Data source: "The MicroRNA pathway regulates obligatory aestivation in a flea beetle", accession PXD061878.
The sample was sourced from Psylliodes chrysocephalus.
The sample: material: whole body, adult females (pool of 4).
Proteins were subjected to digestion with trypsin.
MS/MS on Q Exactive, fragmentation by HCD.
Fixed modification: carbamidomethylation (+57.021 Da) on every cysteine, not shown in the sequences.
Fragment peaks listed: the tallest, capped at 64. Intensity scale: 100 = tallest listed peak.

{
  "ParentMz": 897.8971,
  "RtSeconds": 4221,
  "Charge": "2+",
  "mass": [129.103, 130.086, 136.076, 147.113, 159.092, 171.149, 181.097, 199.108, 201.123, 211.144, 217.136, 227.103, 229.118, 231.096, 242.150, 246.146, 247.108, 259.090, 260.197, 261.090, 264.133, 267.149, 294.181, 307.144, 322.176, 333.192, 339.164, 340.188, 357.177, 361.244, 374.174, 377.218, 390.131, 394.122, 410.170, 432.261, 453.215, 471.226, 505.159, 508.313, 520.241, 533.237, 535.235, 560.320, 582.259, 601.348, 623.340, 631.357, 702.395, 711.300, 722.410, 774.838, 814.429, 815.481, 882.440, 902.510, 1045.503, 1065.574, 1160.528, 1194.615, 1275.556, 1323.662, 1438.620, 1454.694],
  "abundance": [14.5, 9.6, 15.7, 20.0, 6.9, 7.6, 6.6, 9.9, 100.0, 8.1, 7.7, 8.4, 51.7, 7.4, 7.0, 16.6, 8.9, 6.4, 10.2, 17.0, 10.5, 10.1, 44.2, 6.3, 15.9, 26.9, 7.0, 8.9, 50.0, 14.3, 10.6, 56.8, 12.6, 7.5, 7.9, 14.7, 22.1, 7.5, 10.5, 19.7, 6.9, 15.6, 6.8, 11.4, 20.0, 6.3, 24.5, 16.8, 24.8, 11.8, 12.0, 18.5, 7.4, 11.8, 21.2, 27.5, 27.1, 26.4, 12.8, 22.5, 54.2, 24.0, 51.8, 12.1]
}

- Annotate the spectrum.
  201.12: a2, 1275.56: y10, 1438.62: y11, 229.12: b2, 357.18: b3, 1045.50: y8, 623.34: y5, 882.44: y7, 147.11: y1, 508.31: y4, 774.84: y12-H2O^2, 136.08: imm(Y), 129.10: y1-H2O, 361.24: y3, 1160.53: y9, 722.41: y6, 711.30: y11-NH3^2, 260.20: y2, 130.09: y1-NH3, 394.12: internal YN(deam)D, 242.15: internal LQ, 339.16: b3-H2O, 520.24: b4

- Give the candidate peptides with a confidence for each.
  #1 DLQYN(deam)DYCVDFTLK 99%

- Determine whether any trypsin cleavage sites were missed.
  The peptide contains none.

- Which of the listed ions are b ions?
  b2, b3 and b4.

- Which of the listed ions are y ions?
  y1, y2, y3, y4, y5, y6, y7, y8, y9, y10 and y11.